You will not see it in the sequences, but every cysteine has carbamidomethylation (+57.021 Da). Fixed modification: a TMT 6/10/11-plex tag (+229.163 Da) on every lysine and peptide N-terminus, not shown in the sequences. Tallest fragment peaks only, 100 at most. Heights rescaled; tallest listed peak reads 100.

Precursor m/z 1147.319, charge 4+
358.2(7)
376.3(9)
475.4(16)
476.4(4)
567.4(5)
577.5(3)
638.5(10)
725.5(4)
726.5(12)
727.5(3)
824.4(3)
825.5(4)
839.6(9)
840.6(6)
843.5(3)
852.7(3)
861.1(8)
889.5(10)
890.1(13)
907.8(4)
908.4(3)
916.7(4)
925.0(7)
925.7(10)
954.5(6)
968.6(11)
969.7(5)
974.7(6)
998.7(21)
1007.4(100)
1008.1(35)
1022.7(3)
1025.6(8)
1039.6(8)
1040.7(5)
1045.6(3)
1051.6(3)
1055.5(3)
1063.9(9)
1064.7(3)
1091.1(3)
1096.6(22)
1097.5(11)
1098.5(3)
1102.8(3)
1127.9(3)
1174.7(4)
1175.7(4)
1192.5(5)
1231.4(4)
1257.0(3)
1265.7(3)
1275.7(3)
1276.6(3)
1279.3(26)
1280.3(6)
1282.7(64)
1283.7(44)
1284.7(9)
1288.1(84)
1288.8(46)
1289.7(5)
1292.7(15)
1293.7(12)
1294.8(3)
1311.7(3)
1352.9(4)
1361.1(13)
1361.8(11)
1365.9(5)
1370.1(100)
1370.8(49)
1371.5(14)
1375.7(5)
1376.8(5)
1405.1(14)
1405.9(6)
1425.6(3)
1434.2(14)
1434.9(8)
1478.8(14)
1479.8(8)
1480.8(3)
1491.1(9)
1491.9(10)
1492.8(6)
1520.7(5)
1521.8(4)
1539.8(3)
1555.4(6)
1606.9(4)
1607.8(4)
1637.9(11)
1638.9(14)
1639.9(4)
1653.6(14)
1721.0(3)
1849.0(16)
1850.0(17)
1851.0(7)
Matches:
* QPPGSEEAAGEPVQNGAPEEEQLPPESSYSLLAENSYVK	confident, 99%
Formula: C194[13C]8H311N47[15N]2O72
Intensity explained: 56%
Backbone bonds with an ion: 21 of 38
Protein: AP-3 complex subunit delta-1 (AP3D1, O14617)
Residues: 894-932
Protein's organism: Homo sapiens
Residues the ladder does not order: P2-E6, G10-E11, P12-V13, P18-Q22, P24-Y29, S30-L32
Fragment annotation: 358.2 b1 | 376.3 y1 | 475.4 y2 | 476.4 y2 iso1 | 638.5 y3 | 725.5 y4 | 825.5 b6 | 839.6 y5 | 840.6 y5 iso1 | 861.1 b15^2+ | 889.5 b16^2+ | 954.5 b7 | 968.6 y6 | 969.7 y6 iso1 | 1007.4 y16^2+ | 1022.7 y7-NH3 | 1025.6 b8 | 1039.6 y7 | 1040.7 y7 iso1 | 1063.9 y17^2+ | 1096.6 b9 | 1097.5 b9 iso1 | 1282.7 b11 | 1283.7 b11 iso1 | 1288.1 b23^2+ | 1352.9 y10 | 1370.1 y22^2+ | 1375.7 b25-H2O^2+ | 1434.2 y24^2+ | 1478.8 b13 | 1479.8 b13 iso1 | 1491.1 y25^2+ | 1606.9 b14 | 1607.8 b14 iso1 | 1721.0 b15 | 1849.0 b17 | 1850.0 b17 iso1

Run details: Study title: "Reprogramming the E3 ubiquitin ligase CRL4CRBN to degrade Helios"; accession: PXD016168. Source species: Homo sapiens. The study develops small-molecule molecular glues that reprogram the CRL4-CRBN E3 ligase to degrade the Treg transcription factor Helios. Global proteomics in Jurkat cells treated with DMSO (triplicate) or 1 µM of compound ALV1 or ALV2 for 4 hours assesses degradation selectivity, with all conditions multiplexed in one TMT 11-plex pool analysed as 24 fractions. The sample: run type: fraction series; strain: Jurkat; material: cells; health: T-cell acute lymphoblastic leukemia cell line; time: 4 hours; tmt channels: vehicle (DMSO) x3, ALV1 1 µM, ALV2 1 µM; fraction: 20. The protease here was trypsin. Instrument: Orbitrap Fusion Lumos, CID. Fragment m/z values are accurate only to about 0.5.